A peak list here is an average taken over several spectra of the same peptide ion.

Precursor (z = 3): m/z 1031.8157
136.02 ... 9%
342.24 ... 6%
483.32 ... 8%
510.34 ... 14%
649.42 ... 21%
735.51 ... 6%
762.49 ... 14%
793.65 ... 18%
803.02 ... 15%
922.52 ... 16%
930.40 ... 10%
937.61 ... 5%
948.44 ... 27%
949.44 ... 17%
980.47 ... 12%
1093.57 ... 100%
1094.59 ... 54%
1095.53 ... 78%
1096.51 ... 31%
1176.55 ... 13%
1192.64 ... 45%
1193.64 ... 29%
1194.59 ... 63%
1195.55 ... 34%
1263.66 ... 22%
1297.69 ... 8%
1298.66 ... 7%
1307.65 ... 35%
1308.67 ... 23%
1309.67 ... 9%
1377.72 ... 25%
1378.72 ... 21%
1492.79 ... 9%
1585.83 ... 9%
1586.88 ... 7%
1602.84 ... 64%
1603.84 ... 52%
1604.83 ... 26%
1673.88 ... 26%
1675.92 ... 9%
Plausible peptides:
#1 DVDKEDDMFVLIAPQNAVGNC(cam)IIDDMR - firm, 99%
PTMs: carbamidomethylation on C21 | Molecular formula: C130H209N35O46S3 | Calculated mass: 3092.4253 Da
Ion assignments: 1093.57: y9 | 1095.53: b9 | 1602.84: y14 | 1194.59: b10 | 1094.59: y9 M+1 | 1603.84: y14 M+1 | 1192.64: y10 | 1307.65: b11 | 1195.55: b10 M+1 | 1096.51: b9 M+1 | 1193.64: y10 M+1 | 948.44: b8 | 1673.88: y15 | 1377.72: y12 | 1308.67: b11 M+1 | 1263.66: y11 | 649.42: y5 | 1378.72: y12 M+1 | 949.44: b8 M+1 | 922.52: y7 | 762.49: y6 | 1176.55: b10-H2O | 930.40: b8-H2O | 1585.83: y14-NH3 | 1586.88: y14-NH3 M+1

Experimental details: Taxonomy: Zea mays. For these spectra the fragmentation method was HCD. Low-resolution MS/MS; allow 0.5 m/z on fragment masses.